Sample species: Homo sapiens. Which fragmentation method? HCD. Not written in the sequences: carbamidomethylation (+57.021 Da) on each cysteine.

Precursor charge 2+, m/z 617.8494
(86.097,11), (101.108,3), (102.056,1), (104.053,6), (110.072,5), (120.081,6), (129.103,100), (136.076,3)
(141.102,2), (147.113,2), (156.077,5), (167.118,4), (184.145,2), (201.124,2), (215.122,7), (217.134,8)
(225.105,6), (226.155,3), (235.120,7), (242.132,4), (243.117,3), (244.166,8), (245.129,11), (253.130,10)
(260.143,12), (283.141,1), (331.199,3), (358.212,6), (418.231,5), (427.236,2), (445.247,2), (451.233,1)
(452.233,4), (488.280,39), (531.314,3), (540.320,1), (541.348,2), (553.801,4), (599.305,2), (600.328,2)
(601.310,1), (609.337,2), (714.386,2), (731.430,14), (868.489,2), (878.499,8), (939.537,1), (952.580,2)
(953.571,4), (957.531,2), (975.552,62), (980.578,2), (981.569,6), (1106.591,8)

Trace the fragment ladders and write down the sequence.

The precursor at m/z 617.8494, charge 2+, has a neutral mass of 1233.684 Da.

We read the y series from the C-terminus, starting from water plus a proton (19.018):
y1 147.113: +128.095 = K
y2 244.166: +97.053 = P
y3 331.199: +87.033 = S
y4 418.231: +87.032 = S
y5 531.314: +113.083 = L/I
y7 731.430: +200.116 = possibly L/I + S, or T + V (order not shown)
y8 878.499: +147.069 = F
y9 975.552: +97.053 = P
y10 1106.591: +131.039 = M
Difference between MH+ and the last y ion: 128.10 = K

From these steps alone: KMPF{200.116}LSSPK. I and L are not distinguished.

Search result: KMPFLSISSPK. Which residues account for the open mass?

LS accounts for the 200.116 gap (calc. 200.116).
The peptide's calculated mass is 1233.679 Da.

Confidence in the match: confident
Assigned peaks: {"147.113": "y1", "244.166": "y2", "331.199": "y3", "418.231": "y4", "531.314": "y5", "731.430": "y7", "878.499": "y8", "975.552": "y9", "488.280": "y9++", "1106.591": "y10", "553.801": "y10++", "260.143": "b2", "129.103": "y1-H2O", "226.155": "y2-H2O", "242.132": "b2-H2O", "243.117": "b2-NH3", "600.328": "b5-NH3", "101.108": "a1", "609.337": "p-NH3++", "201.124": "internal-LS", "217.134": "internal-PF-CO", "245.129": "internal-PF", "358.212": "internal-PFL", "445.247": "internal-PFLS", "86.097": "imm L/I", "104.053": "imm M", "120.081": "imm F"}